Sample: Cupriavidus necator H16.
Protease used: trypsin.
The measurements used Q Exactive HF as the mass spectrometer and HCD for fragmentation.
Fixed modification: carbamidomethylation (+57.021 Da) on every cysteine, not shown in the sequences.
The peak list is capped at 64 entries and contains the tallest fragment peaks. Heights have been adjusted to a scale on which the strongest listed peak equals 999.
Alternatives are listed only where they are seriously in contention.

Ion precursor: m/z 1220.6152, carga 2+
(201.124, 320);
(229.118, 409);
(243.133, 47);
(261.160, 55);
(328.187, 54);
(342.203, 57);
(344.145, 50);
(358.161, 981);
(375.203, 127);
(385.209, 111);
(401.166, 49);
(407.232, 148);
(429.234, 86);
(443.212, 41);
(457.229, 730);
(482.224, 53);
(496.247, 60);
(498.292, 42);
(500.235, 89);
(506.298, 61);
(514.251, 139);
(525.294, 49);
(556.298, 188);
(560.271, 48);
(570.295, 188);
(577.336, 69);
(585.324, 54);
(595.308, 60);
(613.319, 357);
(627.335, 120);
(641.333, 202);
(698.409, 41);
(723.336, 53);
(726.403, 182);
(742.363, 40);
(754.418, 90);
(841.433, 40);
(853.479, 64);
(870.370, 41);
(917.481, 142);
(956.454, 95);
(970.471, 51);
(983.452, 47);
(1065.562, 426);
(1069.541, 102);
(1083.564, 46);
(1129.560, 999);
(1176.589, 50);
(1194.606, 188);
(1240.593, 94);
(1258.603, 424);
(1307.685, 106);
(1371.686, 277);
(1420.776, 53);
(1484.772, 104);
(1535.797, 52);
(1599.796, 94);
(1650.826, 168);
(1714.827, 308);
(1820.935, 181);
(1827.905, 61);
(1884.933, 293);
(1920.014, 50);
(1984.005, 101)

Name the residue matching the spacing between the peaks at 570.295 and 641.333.
The residue matching the gap of 71.038 is alanine (A), residue mass 71.037.

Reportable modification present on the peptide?
Yes (deamidation on N8 and oxidation on M19).

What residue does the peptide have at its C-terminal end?
K, that is, lysine.

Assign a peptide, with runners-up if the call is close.
DIEVVGIN[Deamidated]DLLEPDYLAYM[Oxidation]LK (very high, 99%)

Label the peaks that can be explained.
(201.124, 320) a2;
(229.118, 409) b2;
(243.133, 47) internal IE;
(261.160, 55) n/a;
(328.187, 54) internal EVV;
(342.203, 57) internal IEV;
(344.145, 50) internal IN[Deamidated]D;
(358.161, 981) b3;
(375.203, 127) n/a;
(385.209, 111) internal EVVG;
(401.166, 49) internal GIN[Deamidated]D;
(407.232, 148) y3;
(429.234, 86) a4;
(443.212, 41) n/a;
(457.229, 730) b4;
(482.224, 53) n/a;
(496.247, 60) n/a;
(498.292, 42) n/a;
(500.235, 89) n/a;
(506.298, 61) y4-64;
(514.251, 139) n/a;
(525.294, 49) n/a;
(556.298, 188) b5;
(560.271, 48) internal PDYLA;
(570.295, 188) y4;
(577.336, 69) y5-64;
(585.324, 54) a6;
(595.308, 60) b6-18;
(613.319, 357) b6;
(627.335, 120) n/a;
(641.333, 202) y5;
(698.409, 41) a7;
(723.336, 53) internal PDYLAY;
(726.403, 182) b7;
(742.363, 40) n/a;
(754.418, 90) y6;
(841.433, 40) b8;
(853.479, 64) y7-64;
(870.370, 41) n/a;
(917.481, 142) y7;
(956.454, 95) b9;
(970.471, 51) n/a;
(983.452, 47) n/a;
(1065.562, 426) y9-64;
(1069.541, 102) b10;
(1083.564, 46) n/a;
(1129.560, 999) y9;
(1176.589, 50) n/a;
(1194.606, 188) y10-64;
(1240.593, 94) y10-18;
(1258.603, 424) y10;
(1307.685, 106) y11-64;
(1371.686, 277) y11;
(1420.776, 53) y12-64;
(1484.772, 104) y12;
(1535.797, 52) y13-64;
(1599.796, 94) y13;
(1650.826, 168) y14-64;
(1714.827, 308) y14;
(1820.935, 181) y16-64;
(1827.905, 61) y15;
(1884.933, 293) y16;
(1920.014, 50) n/a;
(1984.005, 101) y17

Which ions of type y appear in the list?
y3, y4, y5, y6, y7, y9, y10, y11, y12, y13, y14, y15, y16 and y17.

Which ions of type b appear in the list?
b2, b3, b4, b5, b6, b7, b8, b9 and b10.

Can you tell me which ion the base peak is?
What appears at m/z 1129.560 is y9, namely the last 9 residues (PDYLAYMLK), charge 1+.

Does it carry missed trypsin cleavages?
Count: 0.